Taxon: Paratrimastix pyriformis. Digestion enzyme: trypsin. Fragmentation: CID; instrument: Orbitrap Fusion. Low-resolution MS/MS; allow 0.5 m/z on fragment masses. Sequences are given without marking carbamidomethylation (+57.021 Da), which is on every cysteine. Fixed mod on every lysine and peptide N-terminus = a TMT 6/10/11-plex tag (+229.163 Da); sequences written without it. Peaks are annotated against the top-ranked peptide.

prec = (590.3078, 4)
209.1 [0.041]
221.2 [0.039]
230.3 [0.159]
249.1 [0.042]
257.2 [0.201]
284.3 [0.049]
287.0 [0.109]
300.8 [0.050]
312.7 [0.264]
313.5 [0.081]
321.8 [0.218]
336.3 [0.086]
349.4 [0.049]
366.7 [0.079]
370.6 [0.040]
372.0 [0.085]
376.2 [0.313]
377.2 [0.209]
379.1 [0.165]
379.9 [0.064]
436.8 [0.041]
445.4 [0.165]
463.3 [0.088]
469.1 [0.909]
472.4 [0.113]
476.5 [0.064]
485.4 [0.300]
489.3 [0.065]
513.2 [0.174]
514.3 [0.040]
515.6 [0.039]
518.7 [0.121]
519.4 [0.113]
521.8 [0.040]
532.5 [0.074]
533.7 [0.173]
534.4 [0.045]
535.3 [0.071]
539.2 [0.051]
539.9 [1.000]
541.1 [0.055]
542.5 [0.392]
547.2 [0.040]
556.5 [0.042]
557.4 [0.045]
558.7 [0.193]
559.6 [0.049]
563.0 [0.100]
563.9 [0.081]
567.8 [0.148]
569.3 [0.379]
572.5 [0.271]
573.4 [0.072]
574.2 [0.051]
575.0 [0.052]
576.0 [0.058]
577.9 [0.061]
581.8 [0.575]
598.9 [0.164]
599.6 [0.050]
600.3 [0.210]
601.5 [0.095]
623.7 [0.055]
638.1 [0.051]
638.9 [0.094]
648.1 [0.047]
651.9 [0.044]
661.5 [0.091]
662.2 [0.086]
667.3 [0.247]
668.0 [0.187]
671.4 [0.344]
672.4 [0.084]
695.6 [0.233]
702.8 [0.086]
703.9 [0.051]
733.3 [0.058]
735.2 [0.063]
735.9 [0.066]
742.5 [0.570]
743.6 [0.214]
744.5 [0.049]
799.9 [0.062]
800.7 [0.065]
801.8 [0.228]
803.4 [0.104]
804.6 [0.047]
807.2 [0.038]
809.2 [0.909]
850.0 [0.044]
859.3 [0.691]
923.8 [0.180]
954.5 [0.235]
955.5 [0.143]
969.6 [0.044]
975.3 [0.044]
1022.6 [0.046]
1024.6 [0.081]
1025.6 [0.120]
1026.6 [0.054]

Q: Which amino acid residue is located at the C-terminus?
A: Lysine, K.

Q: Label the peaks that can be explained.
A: 376.2 (y1 +K); 257.2 (y2²⁺ +H); 321.8 (y3²⁺ +E); 379.1 (y4²⁺ +D); 969.6 (y6 +PD); 485.4 (y6²⁺); 542.5 (y7²⁺ +N); 598.9 (y8²⁺ +I); 667.3 (y9²⁺ +H); 702.8 (y10²⁺ +A); 469.1 (y10³⁺); 809.2 (y12²⁺ +PD); 539.9 (y12³⁺); 472.4 (b2 +LE); 600.3 (b3 +Q); 671.4 (b4 +A); 742.5 (b5 +A); 954.5 (b7 +PD); 1025.6 (b8 +A); 581.8 (b9²⁺ +H); 695.6 (b11²⁺ +IN); 859.3 (b14²⁺ +PDD); 513.2 (b8²⁺ or y2); 601.5 (b3 isotope); 672.4 (b4 isotope); 743.6 (b5 isotope); 955.5 (b7 isotope); 1026.6 (b8 isotope)

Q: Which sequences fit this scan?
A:
* LEQAAPDAHINPDDEHK (0.99)

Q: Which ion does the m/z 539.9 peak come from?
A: At m/z 539.9 the ion is y12³⁺, which denotes the last 12 residues (PDAHINPDDEHK), charge 3+.

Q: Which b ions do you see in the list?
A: b2, b3, b4, b5, b7, b8, b9, b11 and b14.

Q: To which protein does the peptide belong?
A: DNA polymerase II subunit 2 (PAPYR_1440, A0ABQ8UXY4), residues 70 to 86.

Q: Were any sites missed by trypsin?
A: None were missed.